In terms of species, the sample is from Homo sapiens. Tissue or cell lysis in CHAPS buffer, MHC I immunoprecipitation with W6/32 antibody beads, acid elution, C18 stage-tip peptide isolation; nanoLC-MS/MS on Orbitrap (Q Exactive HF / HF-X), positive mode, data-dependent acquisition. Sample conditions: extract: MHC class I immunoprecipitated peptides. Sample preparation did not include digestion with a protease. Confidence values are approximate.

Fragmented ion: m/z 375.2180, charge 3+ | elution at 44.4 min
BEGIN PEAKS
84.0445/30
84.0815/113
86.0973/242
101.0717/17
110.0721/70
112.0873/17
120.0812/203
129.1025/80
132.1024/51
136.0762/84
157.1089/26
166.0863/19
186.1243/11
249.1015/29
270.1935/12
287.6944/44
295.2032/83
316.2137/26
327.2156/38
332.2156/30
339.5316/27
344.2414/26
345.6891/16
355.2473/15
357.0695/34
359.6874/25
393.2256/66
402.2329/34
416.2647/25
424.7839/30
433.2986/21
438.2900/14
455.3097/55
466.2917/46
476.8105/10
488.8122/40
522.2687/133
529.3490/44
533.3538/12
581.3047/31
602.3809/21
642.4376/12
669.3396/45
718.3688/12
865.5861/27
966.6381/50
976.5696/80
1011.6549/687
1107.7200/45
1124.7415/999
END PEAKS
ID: RIGKFEARF (secure)
Mass error: +2.1 ppm | Measured neutral mass: 1122.632 Da
Fragment annotation:
84.04	imm E-H2O
84.08	imm K-NH3
86.10	imm L/I
112.09	imm R-NH3
120.08	imm F
166.09	y1
270.19	b2
327.22	b3
393.23	y3
455.31	b4
522.27	y4
602.38	b5
669.34	y5